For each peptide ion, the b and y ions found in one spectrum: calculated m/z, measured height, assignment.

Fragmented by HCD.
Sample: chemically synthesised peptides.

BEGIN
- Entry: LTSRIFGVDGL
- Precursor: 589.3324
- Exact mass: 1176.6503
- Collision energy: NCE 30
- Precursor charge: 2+
| mz | RelativeIntensity | annotation |
| :--- | :--- | :--- |
| 132.1019 | 46.0 | y1 |
| 189.1234 | 66.0 | y2 |
| 304.1503 | 39.0 | y3 |
| 437.7609 | 5.0 | b8++ |
| 458.2722 | 18.0 | b4 |
| 460.2402 | 9.0 | y5 |
| 495.2744 | 9.0 | b9++ |
| 523.7851 | 7.0 | b10++ |
| 571.3562 | 21.0 | b5 |
| 718.4246 | 48.0 | b6 |
| 775.4461 | 48.0 | b7 |
| 874.5145 | 100.0 | b8 |
| 989.5414 | 78.0 | b9 |
| 1046.5629 | 62.0 | b10 |
| 1064.5735 | 21.0 | y10 |
END

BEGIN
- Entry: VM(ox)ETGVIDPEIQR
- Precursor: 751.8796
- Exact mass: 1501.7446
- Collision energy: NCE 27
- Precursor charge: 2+
| mz | RelativeIntensity | annotation |
| :--- | :--- | :--- |
| 175.1190 | 5.0 | y1 |
| 247.1111 | 49.0 | b2 |
| 303.1775 | 9.0 | y2 |
| 376.1537 | 25.0 | b3 |
| 416.2616 | 5.0 | y3 |
| 477.2014 | 16.0 | b4 |
| 534.2228 | 15.0 | b5 |
| 545.3042 | 1.0 | y4 |
| 633.2913 | 23.0 | b6 |
| 642.3569 | 100.0 | y5 |
| 702.3454 | 7.0 | y12++ |
| 746.3753 | 8.0 | b7 |
| 757.3839 | 41.0 | y6 |
| 861.4022 | 5.0 | b8 |
| 870.4680 | 51.0 | y7 |
| 969.5364 | 10.0 | y8 |
| 1026.5579 | 31.0 | y9 |
| 1127.6055 | 21.0 | y10 |
| 1256.6481 | 34.0 | y11 |
END

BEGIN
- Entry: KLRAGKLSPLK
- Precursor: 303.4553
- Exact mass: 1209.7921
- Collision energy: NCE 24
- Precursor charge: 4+
| mz | RelativeIntensity | annotation |
| :--- | :--- | :--- |
| 147.1128 | 35.1 | y1 |
| 179.1284 | 35.1 | y3++ |
| 222.6445 | 8.1 | y4++ |
| 229.1584 | 5.4 | y6+++ |
| 242.1863 | 2.7 | b2 |
| 260.1969 | 29.7 | y2 |
| 263.6766 | 8.1 | b5++ |
| 317.8748 | 8.1 | b9+++ |
| 323.8783 | 5.4 | y9+++ |
| 327.7241 | 8.1 | b6++ |
| 355.5695 | 18.9 | b10+++ |
| 357.2496 | 72.9 | y3 |
| 361.5730 | 100.0 | y10+++ |
| 384.2661 | 2.7 | b7++ |
| 427.7822 | 5.4 | b8++ |
| 444.2816 | 35.1 | y4 |
| 526.3460 | 35.1 | b5 |
| 557.3657 | 5.4 | y5 |
END

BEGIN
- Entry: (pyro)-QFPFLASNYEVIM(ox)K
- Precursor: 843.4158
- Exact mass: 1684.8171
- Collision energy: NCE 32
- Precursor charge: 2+
| mz | RelativeIntensity | annotation |
| :--- | :--- | :--- |
| 147.1128 | 9.0 | y1 |
| 294.1482 | 42.0 | y2 |
| 356.1605 | 100.0 | b3 |
| 407.2323 | 37.0 | y3 |
| 503.2289 | 68.0 | b4 |
| 506.3007 | 19.0 | y4 |
| 616.3130 | 24.0 | b5 |
| 635.3433 | 8.0 | y5 |
| 687.3501 | 8.0 | b6 |
| 714.3656 | 7.0 | y12++ |
| 798.4066 | 9.0 | y6 |
| 912.4495 | 9.0 | y7 |
| 999.4816 | 32.0 | y8 |
| 1070.5187 | 36.0 | y9 |
| 1183.6028 | 13.0 | y10 |
| 1330.6711 | 3.0 | y11 |
END

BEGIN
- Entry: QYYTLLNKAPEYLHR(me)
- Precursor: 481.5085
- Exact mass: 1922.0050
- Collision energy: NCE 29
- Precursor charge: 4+
| mz | RelativeIntensity | annotation |
| :--- | :--- | :--- |
| 163.6004 | 7.0 | y2++ |
| 189.1346 | 17.0 | y1 |
| 220.1424 | 6.0 | y3++ |
| 292.1292 | 2.0 | b2 |
| 301.6741 | 12.0 | y4++ |
| 326.1935 | 48.0 | y2 |
| 381.2086 | 8.0 | y9+++ |
| 414.7218 | 48.0 | y6++ |
| 418.9033 | 13.0 | y10+++ |
| 439.2776 | 32.0 | y3 |
| 450.2403 | 21.0 | y7++ |
| 456.5980 | 17.0 | y11+++ |
| 490.2805 | 14.0 | y12+++ |
| 514.2878 | 21.0 | y8++ |
| 544.6350 | 6.0 | y13+++ |
| 571.3093 | 33.0 | y9++ |
| 602.3409 | 33.0 | y4 |
| 627.8513 | 37.0 | y10++ |
| 684.3933 | 22.0 | y11++ |
| 731.3835 | 15.0 | y5 |
| 734.9172 | 18.0 | y12++ |
| 816.4489 | 4.0 | y13++ |
| 828.4363 | 100.0 | y6 |
| 899.4734 | 35.0 | y7 |
END

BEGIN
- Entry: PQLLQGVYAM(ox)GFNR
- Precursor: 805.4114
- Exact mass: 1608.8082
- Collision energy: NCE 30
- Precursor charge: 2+
| mz | RelativeIntensity | annotation |
| :--- | :--- | :--- |
| 175.1190 | 7.0 | y1 |
| 226.1186 | 100.0 | b2 |
| 289.1619 | 4.0 | y2 |
| 339.2027 | 86.0 | b3 |
| 436.2303 | 1.0 | y3 |
| 452.2867 | 25.0 | b4 |
| 493.2518 | 10.0 | y4 |
| 580.3453 | 14.0 | b5 |
| 637.3668 | 4.0 | b6 |
| 640.2872 | 7.0 | y5 |
| 711.3243 | 11.0 | y6 |
| 736.4352 | 6.0 | b7 |
| 874.3876 | 31.0 | y7 |
| 973.4560 | 8.0 | y8 |
| 1030.4774 | 52.0 | y9 |
| 1158.5360 | 41.0 | y10 |
| 1271.6201 | 26.0 | y11 |
| 1384.7042 | 23.0 | y12 |
END

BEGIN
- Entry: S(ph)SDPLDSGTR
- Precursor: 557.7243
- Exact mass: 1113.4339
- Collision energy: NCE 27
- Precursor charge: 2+
| mz | RelativeIntensity | annotation |
| :--- | :--- | :--- |
| 175.1190 | 4.0 | y1 |
| 255.0377 | 5.0 | b2 |
| 276.1666 | 2.0 | y2 |
| 333.1881 | 8.0 | y3 |
| 370.0646 | 3.0 | b3 |
| 373.1956 | 72.0 | y7++ |
| 420.2201 | 36.0 | y4 |
| 430.7090 | 3.0 | y8++ |
| 535.2471 | 46.0 | y5 |
| 648.3311 | 18.0 | y6 |
| 745.3839 | 100.0 | y7 |
| 860.4108 | 8.0 | y8 |
END

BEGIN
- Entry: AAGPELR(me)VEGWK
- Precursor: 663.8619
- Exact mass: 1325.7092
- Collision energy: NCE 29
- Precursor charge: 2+
| mz | RelativeIntensity | annotation |
| :--- | :--- | :--- |
| 143.0815 | 3.0 | b2 |
| 147.1128 | 20.0 | y1 |
| 200.1030 | 2.0 | b3 |
| 333.1921 | 4.0 | y2 |
| 390.2136 | 23.0 | y3 |
| 451.2664 | 3.0 | y7++ |
| 519.2562 | 4.0 | y4 |
| 564.3140 | 32.0 | y9++ |
| 590.8091 | 5.0 | b11++ |
| 592.8248 | 100.0 | y10++ |
| 618.3246 | 4.0 | y5 |
| 628.3433 | 32.0 | y11++ |
| 808.4676 | 3.0 | b8 |
| 901.5254 | 10.0 | y7 |
| 937.5101 | 28.0 | b9 |
| 994.5316 | 17.0 | b10 |
| 1127.6207 | 5.0 | y9 |
| 1180.6110 | 36.0 | b11 |
| 1184.6422 | 16.0 | y10 |
END

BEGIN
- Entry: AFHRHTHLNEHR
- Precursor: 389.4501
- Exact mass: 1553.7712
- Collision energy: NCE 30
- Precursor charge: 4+
| mz | RelativeIntensity | annotation |
| :--- | :--- | :--- |
| 175.1190 | 63.0 | y1 |
| 256.6400 | 8.0 | b4++ |
| 312.1779 | 75.0 | y2 |
| 334.6774 | 13.0 | y5++ |
| 441.2205 | 33.0 | y3 |
| 444.2228 | 15.0 | b7++ |
| 446.2292 | 100.0 | y10+++ |
| 495.2520 | 35.0 | y11+++ |
| 522.2601 | 9.0 | y8++ |
| 555.2634 | 71.0 | y4 |
| 600.3107 | 9.0 | y9++ |
| 668.3475 | 42.0 | y5 |
END

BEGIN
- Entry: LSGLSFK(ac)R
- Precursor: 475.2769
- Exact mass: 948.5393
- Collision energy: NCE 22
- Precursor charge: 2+
| mz | RelativeIntensity | annotation |
| :--- | :--- | :--- |
| 175.1190 | 5.0 | y1 |
| 201.1234 | 49.0 | b2 |
| 258.1448 | 19.0 | b3 |
| 290.1661 | 2.0 | y4++ |
| 345.2245 | 5.0 | y2 |
| 346.7081 | 2.0 | y5++ |
| 371.2289 | 16.0 | b4 |
| 375.2189 | 10.0 | y6++ |
| 418.7349 | 14.0 | y7++ |
| 458.2609 | 5.0 | b5 |
| 492.2929 | 23.0 | y3 |
| 579.3250 | 98.0 | y4 |
| 692.4090 | 12.0 | y5 |
| 749.4304 | 100.0 | y6 |
| 775.4349 | 1.0 | b7 |
| 836.4625 | 58.0 | y7 |
END

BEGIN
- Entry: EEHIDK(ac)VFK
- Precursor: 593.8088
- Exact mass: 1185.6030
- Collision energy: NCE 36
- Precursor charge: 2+
| mz | RelativeIntensity | annotation |
| :--- | :--- | :--- |
| 147.1128 | 71.0 | y1 |
| 259.0925 | 4.0 | b2 |
| 294.1812 | 100.0 | y2 |
| 393.2496 | 22.0 | y3 |
| 396.1514 | 76.0 | b3 |
| 397.6876 | 5.0 | b6++ |
| 464.7662 | 96.0 | y7++ |
| 509.2354 | 15.0 | b4 |
| 529.2875 | 4.0 | y8++ |
| 563.3552 | 32.0 | y4 |
| 624.2624 | 22.0 | b5 |
| 678.3821 | 75.0 | y5 |
| 791.4662 | 69.0 | y6 |
| 794.3679 | 42.0 | b6 |
| 893.4363 | 16.0 | b7 |
| 928.5251 | 17.0 | y7 |
| 1040.5048 | 2.0 | b8 |
END